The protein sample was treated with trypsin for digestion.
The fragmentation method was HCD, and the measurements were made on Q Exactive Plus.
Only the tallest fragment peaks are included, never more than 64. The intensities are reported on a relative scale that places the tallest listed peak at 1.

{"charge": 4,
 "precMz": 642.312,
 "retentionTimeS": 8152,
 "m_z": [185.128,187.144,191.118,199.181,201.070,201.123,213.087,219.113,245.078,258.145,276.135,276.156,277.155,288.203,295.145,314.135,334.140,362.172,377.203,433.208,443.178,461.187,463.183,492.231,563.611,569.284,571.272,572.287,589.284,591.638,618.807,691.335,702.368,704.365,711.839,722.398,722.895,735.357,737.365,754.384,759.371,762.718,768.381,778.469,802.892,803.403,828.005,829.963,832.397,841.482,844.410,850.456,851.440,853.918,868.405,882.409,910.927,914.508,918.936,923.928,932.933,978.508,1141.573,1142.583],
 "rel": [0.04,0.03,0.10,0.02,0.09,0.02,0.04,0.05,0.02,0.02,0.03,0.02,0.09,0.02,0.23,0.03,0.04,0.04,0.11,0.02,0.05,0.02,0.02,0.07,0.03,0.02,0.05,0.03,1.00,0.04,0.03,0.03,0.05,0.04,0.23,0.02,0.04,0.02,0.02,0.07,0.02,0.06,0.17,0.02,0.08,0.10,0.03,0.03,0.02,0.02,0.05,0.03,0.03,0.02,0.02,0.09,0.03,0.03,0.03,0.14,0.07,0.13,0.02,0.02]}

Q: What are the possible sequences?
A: AFDEKLFTFHADIC[Nethylmaleimide]TLPDTEK (prob. 0.99)

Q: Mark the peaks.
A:
ion	m/z
a2	191.118
int PD	213.087
b2	219.113
int DE	245.078
y2-H2O	258.145
y2	276.156
y5++	295.145
int PDT	314.135
b3	334.140
y3	377.203
int PDTE	443.178
b4	463.183
y4	492.231
y5-H2O	571.272
y5	589.284
b10++	618.807
y6	702.368
b6	704.365
b12++	711.839
b13-H2O++	759.371
b13++	768.381
y20+++	832.397
b14++	882.409
b15-H2O++	923.928
b15++	932.933

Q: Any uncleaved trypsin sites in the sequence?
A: 1 found, after K5.